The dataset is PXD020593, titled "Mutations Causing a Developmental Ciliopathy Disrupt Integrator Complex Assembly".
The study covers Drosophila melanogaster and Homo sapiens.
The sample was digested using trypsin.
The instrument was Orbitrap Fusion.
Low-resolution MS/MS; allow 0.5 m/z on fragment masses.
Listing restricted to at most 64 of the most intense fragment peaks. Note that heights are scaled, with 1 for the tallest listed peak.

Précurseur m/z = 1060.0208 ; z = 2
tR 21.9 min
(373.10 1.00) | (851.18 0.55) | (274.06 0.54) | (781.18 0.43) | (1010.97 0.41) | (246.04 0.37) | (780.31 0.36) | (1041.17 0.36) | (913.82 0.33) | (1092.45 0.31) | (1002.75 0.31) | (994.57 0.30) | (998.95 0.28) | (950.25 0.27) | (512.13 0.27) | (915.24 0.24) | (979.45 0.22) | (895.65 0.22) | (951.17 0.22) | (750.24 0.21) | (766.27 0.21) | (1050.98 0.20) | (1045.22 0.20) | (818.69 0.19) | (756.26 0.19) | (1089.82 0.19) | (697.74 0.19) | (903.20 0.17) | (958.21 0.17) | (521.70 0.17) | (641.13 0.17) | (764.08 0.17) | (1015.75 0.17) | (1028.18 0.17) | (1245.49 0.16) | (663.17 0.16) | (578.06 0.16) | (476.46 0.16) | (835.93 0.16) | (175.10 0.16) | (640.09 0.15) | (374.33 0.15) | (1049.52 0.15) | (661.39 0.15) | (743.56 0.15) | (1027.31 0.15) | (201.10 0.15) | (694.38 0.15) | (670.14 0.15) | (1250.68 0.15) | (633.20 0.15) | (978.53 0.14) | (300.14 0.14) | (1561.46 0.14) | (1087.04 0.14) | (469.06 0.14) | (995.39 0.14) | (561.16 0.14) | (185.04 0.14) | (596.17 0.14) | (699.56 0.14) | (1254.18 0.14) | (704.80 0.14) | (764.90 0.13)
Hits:
1) C[+57.0215]LVVSPDGNQVVSGSSDGTIK, 90%
Mods: carbamidomethylation on C1 | Theoretical neutral mass: 2118.0263 Da | Mass error: +0.4 ppm | Taxon: Drosophila melanogaster | Measured neutral mass: 2118.027 Da | Order not shown by the fragments: C1-L2, V4-S5, P6-Q10, G14-K21
Assigned peaks:
- a2, 246.04
- b2, 274.06
- b3, 373.10
- y8, 764.08
- y16++, 781.18
- y9, 851.18
- y10, 950.25
- y11, 1049.52
- parent-H2O++, 1050.98